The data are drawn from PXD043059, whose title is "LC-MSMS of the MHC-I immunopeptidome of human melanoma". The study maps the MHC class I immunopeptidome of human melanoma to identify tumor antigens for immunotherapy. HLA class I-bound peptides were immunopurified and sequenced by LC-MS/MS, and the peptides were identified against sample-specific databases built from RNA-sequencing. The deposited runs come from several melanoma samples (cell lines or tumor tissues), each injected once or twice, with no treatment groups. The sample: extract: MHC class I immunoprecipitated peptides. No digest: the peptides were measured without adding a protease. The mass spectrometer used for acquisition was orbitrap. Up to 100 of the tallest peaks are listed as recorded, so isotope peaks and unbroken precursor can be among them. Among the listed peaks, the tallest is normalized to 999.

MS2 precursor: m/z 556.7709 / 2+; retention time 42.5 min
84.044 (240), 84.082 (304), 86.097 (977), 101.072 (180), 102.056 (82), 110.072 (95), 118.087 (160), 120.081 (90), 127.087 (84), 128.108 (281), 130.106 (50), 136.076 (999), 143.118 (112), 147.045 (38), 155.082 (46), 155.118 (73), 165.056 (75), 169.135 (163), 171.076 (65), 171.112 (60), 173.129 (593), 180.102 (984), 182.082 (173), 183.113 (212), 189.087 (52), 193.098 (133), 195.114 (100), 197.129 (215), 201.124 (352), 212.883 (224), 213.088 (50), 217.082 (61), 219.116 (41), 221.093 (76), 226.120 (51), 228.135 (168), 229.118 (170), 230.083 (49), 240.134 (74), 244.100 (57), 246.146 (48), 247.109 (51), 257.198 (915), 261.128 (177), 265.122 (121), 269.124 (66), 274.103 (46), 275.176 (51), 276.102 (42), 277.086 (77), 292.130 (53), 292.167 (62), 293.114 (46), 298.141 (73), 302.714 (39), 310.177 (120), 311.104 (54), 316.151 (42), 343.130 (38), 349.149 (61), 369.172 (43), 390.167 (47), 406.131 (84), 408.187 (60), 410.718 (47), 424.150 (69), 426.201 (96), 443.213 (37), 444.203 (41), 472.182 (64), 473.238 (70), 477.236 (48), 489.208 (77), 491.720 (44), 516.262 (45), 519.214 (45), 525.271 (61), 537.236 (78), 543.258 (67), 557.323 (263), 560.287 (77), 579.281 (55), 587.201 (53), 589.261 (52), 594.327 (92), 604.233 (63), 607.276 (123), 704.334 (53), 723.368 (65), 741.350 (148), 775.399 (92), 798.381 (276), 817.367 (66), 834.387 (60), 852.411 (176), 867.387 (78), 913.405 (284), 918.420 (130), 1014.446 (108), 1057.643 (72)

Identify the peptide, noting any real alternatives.
LM[+15.9949]EEKGYQV - 99%

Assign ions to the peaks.
ion	m/z
immonium E-H2O	84.044
immonium K-NH3	84.082
immonium L/I	86.097
immonium Q	101.072
immonium E	102.056
y1	118.087
immonium Y	136.076
b2-CH4SO	197.129
y2-H2O	228.135
y2-NH3	229.118
y2	246.146
b2	261.128
int(GYQ)	349.149
b3	390.167
int(M[+15.9949]EE)	406.131
y8-NH3^2	491.720
b4	519.214
y5	594.327
b6	704.334
y6	723.368
y7	852.411
b7	867.387
Looks chimeric with: VTDGPGNYKY/2 at m/z 557.27, with y1 182.082, b2 201.124, y2 310.177, b3 316.151, y3 473.238, y7 798.381, y8 913.405